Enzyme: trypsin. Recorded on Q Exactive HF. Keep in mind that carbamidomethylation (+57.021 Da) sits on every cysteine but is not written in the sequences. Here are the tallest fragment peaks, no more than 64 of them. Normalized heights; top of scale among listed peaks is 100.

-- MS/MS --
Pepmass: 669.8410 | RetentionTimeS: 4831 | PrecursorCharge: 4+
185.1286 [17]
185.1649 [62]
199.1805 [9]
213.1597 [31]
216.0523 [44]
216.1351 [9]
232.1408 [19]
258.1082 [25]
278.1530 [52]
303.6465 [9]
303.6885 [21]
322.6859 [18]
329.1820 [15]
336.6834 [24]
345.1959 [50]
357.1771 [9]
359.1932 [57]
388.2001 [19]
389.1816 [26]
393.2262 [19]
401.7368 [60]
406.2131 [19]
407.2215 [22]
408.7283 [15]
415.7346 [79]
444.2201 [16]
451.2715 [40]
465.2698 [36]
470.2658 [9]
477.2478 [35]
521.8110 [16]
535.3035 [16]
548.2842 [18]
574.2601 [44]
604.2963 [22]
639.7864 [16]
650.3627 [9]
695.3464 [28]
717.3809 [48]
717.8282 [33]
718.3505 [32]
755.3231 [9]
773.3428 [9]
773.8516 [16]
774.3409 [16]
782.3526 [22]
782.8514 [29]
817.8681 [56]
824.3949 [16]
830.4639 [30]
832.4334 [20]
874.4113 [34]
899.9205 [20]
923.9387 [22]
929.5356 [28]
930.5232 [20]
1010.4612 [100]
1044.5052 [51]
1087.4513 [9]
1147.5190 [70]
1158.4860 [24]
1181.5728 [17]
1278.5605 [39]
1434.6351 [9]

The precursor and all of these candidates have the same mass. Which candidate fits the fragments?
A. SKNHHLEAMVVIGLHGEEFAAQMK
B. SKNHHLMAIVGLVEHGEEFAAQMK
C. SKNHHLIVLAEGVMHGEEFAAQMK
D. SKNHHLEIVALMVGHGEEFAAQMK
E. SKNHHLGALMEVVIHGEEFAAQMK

Option: C; peptide: SKNHHLIVLAEGVMHGEEFAAQMK.

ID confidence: 99%
Peak assignments: 1010.4612 [y_9]; 415.7346 [b_7^2+]; 1147.5190 [y_10]; 185.1649 [int(IV-CO)]; 359.1932 [b_6^2+]; 817.8681 [y_15^2+]; 278.1530 [y_2]; 717.3809 [b_6]; 574.2601 [y_10^2+]; 1278.5605 [y_11]; 465.2698 [b_8^2+]; 477.2478 [y_4]; 874.4113 [y_16^2+]; 717.8282 [y_13^2+]; 213.1597 [int(IV)]; 830.4639 [b_7]; 782.8514 [y_14^2+ iso1]; 695.3464 [y_6]; 929.5356 [b_8]; 389.1816 [y_3-NH3]; 258.1082 [int(AEG)]; 923.9387 [y_17^2+]; 782.3526 [y_14^2+]; 604.2963 [b_5]; 407.2215 [b_7-NH3^2+]; 406.2131 [y_3]; 388.2001 [y_3-H2O]; 548.2842 [y_5]; 185.1286 [int(LA)]; 824.3949 [y_7]; 773.8516 [y_14-H2O^2+ iso1]; 639.7864 [y_11^2+]; 521.8110 [b_9^2+]; 216.1351 [b_2]; 1434.6351 [y_13]; 357.1771 [int(AEGV)]; 773.3428 [y_14-H2O^2+]; 650.3627 [b_12^2+]